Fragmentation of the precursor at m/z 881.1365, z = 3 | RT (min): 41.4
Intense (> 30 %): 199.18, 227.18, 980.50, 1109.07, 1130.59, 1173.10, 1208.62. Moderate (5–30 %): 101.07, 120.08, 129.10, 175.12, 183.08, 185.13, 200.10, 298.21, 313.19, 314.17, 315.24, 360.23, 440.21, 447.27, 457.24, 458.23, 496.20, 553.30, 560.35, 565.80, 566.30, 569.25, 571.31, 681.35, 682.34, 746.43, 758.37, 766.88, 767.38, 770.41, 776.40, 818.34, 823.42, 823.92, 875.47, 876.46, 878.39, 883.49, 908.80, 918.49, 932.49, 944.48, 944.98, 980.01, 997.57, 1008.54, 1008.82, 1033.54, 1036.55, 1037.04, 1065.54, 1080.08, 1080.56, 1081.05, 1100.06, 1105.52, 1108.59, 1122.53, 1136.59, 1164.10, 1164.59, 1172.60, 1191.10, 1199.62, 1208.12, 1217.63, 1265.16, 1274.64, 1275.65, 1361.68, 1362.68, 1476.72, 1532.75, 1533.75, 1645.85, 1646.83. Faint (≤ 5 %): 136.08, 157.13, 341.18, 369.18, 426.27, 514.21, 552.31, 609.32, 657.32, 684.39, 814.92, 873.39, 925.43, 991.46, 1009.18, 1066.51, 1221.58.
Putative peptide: ILAQGSLAEILGNSGSPTGEWLSGKR
Reliability: secure
Modified residues: none | Share of listed intensity explained: 53% | Cleavages seen: 21 of 25 | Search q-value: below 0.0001 | Measured neutral mass: 2640.388 Da | Stretches of unproven order: G5-S6, G12-N13, G24-K25
Assigned peaks: 199.18 [a2], 227.18 [b2], 1130.59 [y10], 1533.75 [y15 isotope], 1108.59 [y22^2+], 823.92 [y16^2+ isotope], 1532.75 [y15], 767.38 [y15^2+ isotope], 1208.12 [y24^2+], 944.98 [y18^2+ isotope], 566.30 [y10^2+ isotope], 298.21 [b3], 175.12 [y1], 1275.65 [y12 isotope], 980.01 [y19^2+], 1274.64 [y12], 565.80 [y10^2+], 746.43 [y6], 447.27 [y4], 766.88 [y15^2+], 883.49 [b9], 1362.68 [y13 isotope], 200.10 [internal AQ], 1164.10 [y23-NH3^2+], 823.42 [y16^2+], 1199.62 [y11-H2O], 932.49 [y8], 944.48 [y18^2+], 1100.06 [y22-NH3^2+], 1172.60 [y23^2+], 1036.55 [y20^2+], 1361.68 [y13], 101.07 [immonium Q], 560.35 [y5], 1645.85 [y16], 313.19 [internal LAQ], 360.23 [y3], 1217.63 [y11], 185.13 [internal LA], 1033.54 [y9], 758.37 [y15-NH3^2+], 875.47 [y7], 314.17 [internal LAE], 553.30 [b6-NH3], 681.35 [y13^2+], 157.13 [internal LA-CO], 552.31 [b6-H2O], 814.92 [y16-NH3^2+], 426.27 [b4], 609.32 [y11^2+]

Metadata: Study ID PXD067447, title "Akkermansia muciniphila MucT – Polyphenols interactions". The biological source of the sample is Akkermansia muciniphila ATCC BAA-835. The sample: strain: MucT (ATCC BAA-835); material: cells; medium: basal medium; treatment: vehicle control; time: 21 h. For digestion, trypsin was used. Setup: Orbitrap Exploris 480, HCD.